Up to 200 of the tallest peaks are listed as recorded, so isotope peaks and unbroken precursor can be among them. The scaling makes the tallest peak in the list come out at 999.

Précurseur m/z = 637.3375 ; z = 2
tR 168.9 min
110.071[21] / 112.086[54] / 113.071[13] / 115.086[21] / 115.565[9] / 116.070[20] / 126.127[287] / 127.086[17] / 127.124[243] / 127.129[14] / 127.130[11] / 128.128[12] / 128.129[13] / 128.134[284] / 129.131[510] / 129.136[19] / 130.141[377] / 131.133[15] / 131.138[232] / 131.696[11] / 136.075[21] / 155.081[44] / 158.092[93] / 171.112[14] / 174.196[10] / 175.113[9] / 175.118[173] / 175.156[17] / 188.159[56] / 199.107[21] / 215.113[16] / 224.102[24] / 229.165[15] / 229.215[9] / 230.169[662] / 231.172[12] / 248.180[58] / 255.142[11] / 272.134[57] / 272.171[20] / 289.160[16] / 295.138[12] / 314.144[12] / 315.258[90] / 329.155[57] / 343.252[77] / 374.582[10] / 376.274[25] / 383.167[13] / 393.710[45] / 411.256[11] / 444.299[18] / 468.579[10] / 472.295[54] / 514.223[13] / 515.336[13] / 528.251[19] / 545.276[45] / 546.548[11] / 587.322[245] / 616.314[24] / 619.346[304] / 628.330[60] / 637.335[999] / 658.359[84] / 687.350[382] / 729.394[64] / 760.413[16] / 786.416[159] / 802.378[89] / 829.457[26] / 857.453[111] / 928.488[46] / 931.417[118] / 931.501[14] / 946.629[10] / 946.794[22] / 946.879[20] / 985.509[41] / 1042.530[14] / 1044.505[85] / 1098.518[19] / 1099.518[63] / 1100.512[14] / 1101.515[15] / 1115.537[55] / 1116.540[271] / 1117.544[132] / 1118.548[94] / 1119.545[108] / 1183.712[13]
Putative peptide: (tmt)-LEDAAGAAGGGR - very high, 99%
Modifications: a TMT 6/10/11-plex tag on the N-terminus
Formula: C49[13C]4H89N16[15N]O19
Monoisotopic mass: 1272.6625 Da
Precursor mass error: -1.6 ppm
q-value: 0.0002
Measured neutral mass: 1272.660 Da
Residues the ladder does not order: none
Matched peaks: 175.118 y1+, 289.160 y3+, 545.276 y7+, 616.314 y8+, 687.350 y9+, 802.378 y10+, 931.417 y11+, 343.252 b1+, 472.295 b2+, 587.322 b3+, 658.359 b4+, 729.394 b5+, 786.416 b6+, 857.453 b7+, 928.488 b8+, 985.509 b9+, 1042.530 b10+, 158.092 y1-NH3+, 215.113 y2-NH3+, 272.134 y3-NH3+, 329.155 y4-NH3+, 528.251 y7-NH3+, 315.258 a1+, 444.299 a2+, 829.457 a7+, 628.330 prec-H2O++, 637.335 prec++, 112.086 imm(R-NH3), 230.169 intact tag, 126.127 reporter ion, 127.124 reporter ion, 127.129 reporter ion, 127.130 reporter ion, 128.128 reporter ion, 128.129 reporter ion, 128.134 reporter ion, 129.131 reporter ion, 129.136 reporter ion, 130.141 reporter ion, 131.133 reporter ion, 131.138 reporter ion, 231.172 intact tag 13C

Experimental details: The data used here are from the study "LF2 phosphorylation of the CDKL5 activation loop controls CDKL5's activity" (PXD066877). Organism(s): Chlamydomonas reinhardtii. Recorded for this sample: method: TMT 6-plex, Q Exactive Plus. The peptides result from digestion with trypsin. The experiment used HCD for fragmentation.